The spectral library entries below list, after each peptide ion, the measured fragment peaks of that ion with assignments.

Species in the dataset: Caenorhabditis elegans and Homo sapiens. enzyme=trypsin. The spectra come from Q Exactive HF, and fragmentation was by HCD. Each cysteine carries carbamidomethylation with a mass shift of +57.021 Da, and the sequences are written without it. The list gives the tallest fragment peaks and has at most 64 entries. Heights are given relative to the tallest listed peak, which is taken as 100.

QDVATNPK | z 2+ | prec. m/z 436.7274
70.066 61 P immonium
72.081 65 V immonium
74.061 22 T immonium
84.045 34 Q-NH3 immonium
84.081 80 K-NH3 immonium
86.097 80
87.056 10 N immonium
88.040 9 D immonium
99.092 9
100.076 9
101.072 35 a1
102.056 26
110.072 36
112.087 13
120.081 12
127.087 86
128.071 10
129.066 16
129.102 82 y1-H2O
130.086 54 y1-NH3
131.082 9
136.076 20
141.102 39
145.097 23
147.113 100 y1
155.082 13
157.134 14
158.093 9
159.077 9
171.113 11
171.149 11
173.092 18
173.128 11
175.119 58
181.060 12
183.113 21
187.108 9
198.088 12
199.072 10
200.139 9
201.123 9
207.113 16
210.124 10
215.139 10
218.150 9
226.083 14 b2-H2O
226.155 18 y2-H2O
227.066 9 b2-NH3
228.134 10
230.163 18
239.114 13
244.093 11 b2
244.166 95 y2
258.146 10
263.139 15
298.140 9
326.134 10 b3-NH3
358.207 9 y3
413.700 10
419.204 9
427.725 36 p-H2O²⁺
459.254 12 y4
530.297 32 y5
629.365 9 y6
Reliability: almost certain, 99%

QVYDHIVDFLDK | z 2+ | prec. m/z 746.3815
110.072 57 H immonium
120.081 100 F immonium
125.071 39
129.102 53 y1-H2O
130.066 11
130.087 46 y1-NH3
136.076 98 Y immonium
147.113 71 y1
155.081 12
159.092 26
171.113 12
173.129 14
175.119 46
182.129 24
183.113 44
185.165 14
187.144 13
197.129 14
200.140 69 a2
201.123 43 internal LD-CO
210.124 16 b2-H2O
215.139 15
226.119 19
228.134 39 b2
229.118 27 internal LD
235.108 14 internal DF-CO
256.145 47
258.147 14
262.140 70 y2
263.103 11 internal DF
284.140 48
316.126 12
375.225 16 y3
413.181 31
416.151 14
456.256 15
476.730 22 b8-H2O²⁺
488.217 16 b4-H2O
493.769 15 y8²⁺
522.297 24 y4
559.284 12
598.264 17
625.265 12 b5-H2O
626.256 30 b5-NH3
628.341 14
637.321 17 y5
736.393 22 y6
737.375 18 p-H2O²⁺
737.863 17 p-NH3²⁺
739.341 16 b6-NH3
838.411 13 b7-NH3
849.465 20 y7
913.479 14
952.460 11 b8-H2O
953.438 27 b8-NH3
986.536 15 y8
1012.553 13
1013.554 15
1100.515 11 b9-NH3
1101.542 11 y9
1141.598 13
1142.600 18
1207.595 11
1264.635 13 y10
Reliability: almost certain, 99%

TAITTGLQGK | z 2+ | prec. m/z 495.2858
70.066 11
72.081 9
74.061 11 a1
84.045 7 Q-NH3 immonium
84.082 7 K-NH3 immonium
86.097 100 L/I immonium
88.040 3
101.072 14 Q immonium
102.056 5
104.053 4
110.072 9
115.087 3
120.081 4
129.103 14 y1-H2O
130.087 6 y1-NH3
136.076 13
142.123 2
145.097 60 a2
147.113 14 y1
157.134 7 internal AI-CO
171.113 2 internal GL
173.092 55 b2
173.128 2
175.120 5
185.092 3 internal TT-H2O
185.129 5 internal AI
185.165 5
186.088 2 internal QG
186.124 3 y2-H2O
187.144 16 internal IT-CO
197.128 4 internal IT-H2O
199.182 3
203.103 2 internal TT
204.134 10 y2
210.053 2
213.087 3
215.140 9 internal IT
241.155 2
242.151 3 internal LQ
244.166 8
251.103 16
258.146 3
260.125 3 internal TTG
272.162 2 internal TGL
286.174 5 b3
302.098 3
314.183 6 y3-H2O
315.167 9 y3-NH3
332.193 13 y3
334.690 3
345.214 3
373.208 5 internal ITTG
400.227 3
438.228 2
443.196 3
445.279 4 y4
483.258 2
501.268 3
502.299 11 y5
603.348 18 y6
686.385 3 y7-H2O
704.395 31 y7
817.479 11 y8
875.430 2
Reliability: almost certain, 99%

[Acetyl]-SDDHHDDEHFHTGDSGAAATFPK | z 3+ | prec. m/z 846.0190
226.155 21 y2-H2O
239.114 5 internal HT
244.093 7
244.166 100 y2
285.135 8 internal HF
294.148 9
315.131 9
331.234 7
391.235 14 y3
469.168 11 a4
492.279 4 y4
495.232 6
497.163 25 b4
498.218 6
516.232 8
517.296 6
523.224 9
551.692 9
565.697 12 b9²⁺
606.228 5 a5
610.257 6
621.299 7 y13-H2O²⁺
630.307 8 y13²⁺
634.220 11 b5
634.900 5
663.286 5
681.296 11
693.761 8
707.757 7 b11²⁺
726.315 5 y20³⁺
749.254 12 b6
776.845 4
794.385 8
835.298 5 b14-H2O²⁺
840.023 9 p-H2O³⁺
844.307 8 b14²⁺
849.456 9 y9
851.367 5
864.278 14 b7
907.321 6 b16-H2O²⁺
916.328 8 b16²⁺
918.342 4
937.843 6
942.850 9 b17-H2O²⁺
951.850 24 b17²⁺
978.360 8 b18-H2O²⁺
987.365 19 b18²⁺
993.321 12 b8
1013.883 6 b19-H2O²⁺
1020.439 6 y19²⁺
1021.496 12 y11
1022.890 11 b19²⁺
1055.405 12
1064.407 22 b20-H2O²⁺
1102.374 7
1122.540 15 y12
1130.378 16 b9
1138.438 4
1249.448 7 a10
1259.642 7
1268.532 11 p²⁺
1277.441 15 b10
1339.612 9
1414.492 4 b11
Reliability: almost certain, 99%

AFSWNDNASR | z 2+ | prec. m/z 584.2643
84.045 12
84.081 19
86.097 56
87.056 8 N immonium
100.076 19
101.072 10
102.056 20
110.072 29
120.081 100 F immonium
127.087 13
129.103 30
130.050 8
130.065 16
130.086 22
132.081 7
136.062 8
136.076 24
143.082 8
145.061 7
145.097 35
147.077 11
147.113 28
155.082 19
157.133 13
159.077 7
159.092 31 W immonium
173.092 33
173.129 7
175.071 6
175.119 37 y1
185.129 7
185.165 6
186.124 7
187.087 9
187.108 9
187.144 6
191.118 90 a2
197.129 7
201.088 7
201.122 10
204.134 17
212.103 12
215.140 7
217.082 9
219.113 32 b2
226.119 8
244.166 8
246.125 20
262.150 8 y2
274.118 9
301.187 85
306.147 7 b3
423.179 7 y7-NH3²⁺
447.231 31 y4
461.216 19
562.257 16 y5
608.288 20
659.279 6 y6-NH3
676.302 52 y6
721.367 11
770.453 21
862.382 23 y7
949.415 49 y8
994.471 10
Reliability: almost certain, 99%